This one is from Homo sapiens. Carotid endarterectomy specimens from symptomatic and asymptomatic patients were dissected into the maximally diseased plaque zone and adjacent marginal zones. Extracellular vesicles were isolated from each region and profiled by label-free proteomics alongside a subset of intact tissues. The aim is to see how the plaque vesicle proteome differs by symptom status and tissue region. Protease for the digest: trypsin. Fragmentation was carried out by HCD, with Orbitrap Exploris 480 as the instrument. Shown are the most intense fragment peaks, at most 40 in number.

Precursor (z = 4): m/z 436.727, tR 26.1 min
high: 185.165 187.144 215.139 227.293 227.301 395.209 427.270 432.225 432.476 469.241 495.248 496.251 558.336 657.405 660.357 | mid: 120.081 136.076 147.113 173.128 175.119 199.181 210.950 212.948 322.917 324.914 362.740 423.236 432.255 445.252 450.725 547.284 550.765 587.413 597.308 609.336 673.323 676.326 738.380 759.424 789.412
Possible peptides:
1) QVRELEAELEDERK (90%)
Elemental formula: C72H122N22O28 | Calculated monoisotopic mass: 1742.8799 Da | Intensity explained: 35% | Cleavages seen: 6 of 13 | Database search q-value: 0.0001 | From protein: Myosin-10 (MYH10, P35580) | Position in protein: 1597-1610
Peak assignments: y1 (147.113) | y6^2 (395.209) | parent-H2O^4 (432.225) | y3 (432.255) | parent-NH3^4 (432.476) | y7-H2O^2 (450.725) | b8-H2O^2 (469.241) | y8^2 (495.248) | b4-NH3 (496.251) | y4 (547.284) | y9-H2O^2 (550.765) | b5-NH3 (609.336) | y5 (676.326) | b6-NH3 (738.380) | y6 (789.412)